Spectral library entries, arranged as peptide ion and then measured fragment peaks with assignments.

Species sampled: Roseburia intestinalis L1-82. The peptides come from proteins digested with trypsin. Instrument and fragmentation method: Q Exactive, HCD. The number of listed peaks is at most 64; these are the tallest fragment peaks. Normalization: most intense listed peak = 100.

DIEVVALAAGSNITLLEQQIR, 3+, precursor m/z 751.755
155.081	7	?
157.133	9	int AL-CO
171.113	14	int VA
173.128	7	?
175.119	32	y1
183.113	14	?
183.149	10	?
185.128	17	int AL
185.165	8	?
187.144	25	int IT-CO
191.085	8	?
197.128	9	int IT-H2O
199.180	12	int LL-CO
200.139	7	int NI-CO
201.087	6	?
201.123	100	a2
204.134	6	?
207.113	6	?
211.144	8	?
213.159	7	?
215.139	21	int IT
216.098	6	int AGS
219.079	21	?
227.175	12	int LL
228.134	10	int NI
229.118	66	b2
235.108	7	?
240.134	7	?
242.149	8	int QI
243.134	14	int IE
256.166	10	int ALA
258.108	6	int EQ
284.197	7	int VAL
288.203	10	y2
300.155	7	?
304.169	9	?
310.212	6	int ITL-H2O
328.187	7	int EVV
328.222	7	int ITL
332.163	31	?
342.202	6	int IEV
358.160	75	b3
375.223	8	?
416.261	11	y3
445.247	10	?
457.229	38	b4
514.260	7	?
544.320	31	y4
556.297	13	b5
592.288	8	?
627.334	17	b6
673.362	43	y5
705.368	6	?
740.418	8	b7
786.446	57	y6
811.456	10	b8
891.432	9	?
899.531	42	y7
1000.577	74	y8
1051.467	14	?
1113.659	8	y9
1227.705	7	y10
1371.757	16	y12
1442.798	14	y13
Match probability: 0.99

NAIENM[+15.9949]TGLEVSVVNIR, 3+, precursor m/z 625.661
129.102	10	?
136.076	9	?
141.066	7	?
143.118	14	int GL-CO
147.113	4	?
157.133	4	?
158.092	27	a2
159.113	12	int VS-CO
171.113	9	int GL
173.128	6	?
175.119	24	y1
183.113	6	?
185.165	19	?
186.087	29	b2
187.107	9	int VS
187.144	4	?
200.139	5	int NI-CO
201.123	11	?
213.160	9	?
214.118	5	int VN
215.139	6	int IE-CO
228.134	5	int NI
229.154	11	?
230.077	5	?
240.134	4	?
243.134	9	int IE
244.093	4	int EN
261.090	4	?
262.085	6	int NM[+15.9949]
271.176	10	a3
282.145	4	b3-NH3
288.203	7	y2
299.171	21	b3
385.219	6	y3-NH3
386.668	5	?
402.245	16	y3
415.178	7	?
416.261	12	?
428.214	4	b4
487.299	19	?
501.314	59	y4
531.187	5	?
600.382	40	y5
662.280	4	?
687.414	100	y6
689.292	4	b6
701.430	7	?
786.482	43	y7
797.377	5	?
802.477	4	?
830.335	7	b8-NH3
847.359	9	b8
889.509	6	?
897.515	5	y8-H2O
915.525	28	y8
943.417	4	b9-NH3
960.447	4	b9
990.555	7	?
1024.507	8	?
1028.609	4	y9
1052.480	4	?
1061.593	4	?
1085.631	8	y10
1089.490	4	b10
Match probability: 0.99

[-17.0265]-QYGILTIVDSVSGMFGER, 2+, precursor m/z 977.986
134.993	15	?
136.076	27	imm. Y
143.118	31	?
147.113	9	?
155.070	10	?
158.092	7	y1-NH3
166.965	9	?
169.133	9	?
171.014	8	?
175.119	32	y1
177.004	10	?
183.149	11	?
184.976	8	?
185.128	8	?
187.144	7	int LT-CO
197.128	19	int LT-H2O
199.180	8	int IL-CO
201.087	7	?
201.123	15	?
211.144	7	?
213.087	13	?
215.139	28	int LT
216.098	12	?
226.119	10	?
226.986	13	?
227.102	18	?
227.175	7	int IL
228.134	7	?
229.118	12	?
229.155	11	?
230.114	9	?
242.150	8	?
243.134	10	?
244.093	7	?
245.077	7	?
245.113	9	?
259.169	13	?
275.103	11	b2
282.145	8	?
296.196	7	?
310.212	13	?
342.130	11	?
344.182	15	?
355.069	8	?
361.183	17	y3
367.234	10	?
417.213	100	a4
445.208	81	b4
491.224	7	y4-NH3
508.251	22	y4
558.291	23	b5
583.325	8	?
641.328	59	b6-H2O
659.339	24	b6
696.314	20	y6
754.412	19	b7-H2O
783.345	48	y7
882.411	14	y8
969.446	35	y9
1084.471	40	y10
1183.542	71	y11
1296.625	31	y12
1397.666	26	y13
1510.756	13	y14
Match probability: 0.99

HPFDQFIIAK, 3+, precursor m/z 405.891
85.011	2	?
86.097	100	imm. L/I
88.040	3	imm. D
92.139	2	?
101.071	5	imm. Q
110.072	13	imm. H
120.081	68	imm. F
127.073	3	?
129.066	2	?
129.102	18	y1-H2O
130.086	13	y1-NH3
136.076	10	?
143.118	2	?
147.113	26	y1
150.988	4	?
157.134	4	int IA-CO
158.092	3	?
171.113	3	?
175.119	5	?
185.129	2	int IA
192.999	2	?
199.180	8	int II-CO
200.139	4	y2-H2O
201.123	3	y2-NH3
210.025	2	?
215.114	4	?
217.133	2	?
218.150	31	y2
223.064	5	?
227.175	5	int II
232.140	3	?
233.165	5	int FI-CO
235.119	21	b2
261.160	5	int FI
276.138	2	?
283.144	2	?
299.062	2	?
331.234	19	y3
344.954	5	?
344.995	2	?
345.225	3	?
346.991	2	?
355.158	9	?
360.155	4	int PFD
364.177	11	b3-H2O
382.188	4	b3
386.963	2	?
402.245	22	?
444.318	9	y4
476.253	3	?
479.204	5	b4-H2O
496.230	5	?
497.211	5	b4
514.241	3	?
515.330	13	?
579.267	2	?
589.338	7	?
591.386	2	y5
607.262	5	b5-H2O
625.273	8	b5
649.392	2	?
702.420	2	y6-NH3
754.329	2	b6-H2O
772.339	3	b6
Match probability: 0.99